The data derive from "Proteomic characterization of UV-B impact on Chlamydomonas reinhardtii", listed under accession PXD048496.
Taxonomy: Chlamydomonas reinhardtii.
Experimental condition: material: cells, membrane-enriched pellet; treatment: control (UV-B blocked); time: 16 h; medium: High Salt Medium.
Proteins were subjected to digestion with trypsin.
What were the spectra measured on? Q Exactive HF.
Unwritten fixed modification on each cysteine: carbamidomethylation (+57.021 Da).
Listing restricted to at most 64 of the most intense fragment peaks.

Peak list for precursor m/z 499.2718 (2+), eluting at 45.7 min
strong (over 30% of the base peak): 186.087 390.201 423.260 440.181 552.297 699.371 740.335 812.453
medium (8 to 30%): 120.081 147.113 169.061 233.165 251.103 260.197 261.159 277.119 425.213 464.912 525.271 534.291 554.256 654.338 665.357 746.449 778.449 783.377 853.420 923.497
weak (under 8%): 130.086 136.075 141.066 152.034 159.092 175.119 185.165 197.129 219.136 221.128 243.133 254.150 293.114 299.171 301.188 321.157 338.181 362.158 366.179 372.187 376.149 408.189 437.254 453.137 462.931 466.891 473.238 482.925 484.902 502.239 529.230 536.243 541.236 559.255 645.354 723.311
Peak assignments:
ion	m/z
y1 +K	147.113
y2 +L	260.197
y3 +Y	423.260
y4 +E	552.297
y5 +F	699.371
y6 +L	812.453
b2 +GQ	186.087
b3 +L	299.171
y1-NH3	130.086
y4-H2O	534.291
b2-NH3	169.061
int(LF-CO)	233.165
int(LF)	261.159
int(FE)	277.119
int(EY)	293.114
int(LFE)	390.201
int(FEY)	440.181
immonium F	120.081
immonium Y	136.075
Rank 1: GQLFEYLK
Estimated probability: 99%
PTMs: none; Formula: C48H72N10O13; Monoisotopic mass: 996.5280 Da; Precursor error: +1.0 ppm; Matched intensity: 56%; Organism: Chlamydomonas reinhardtii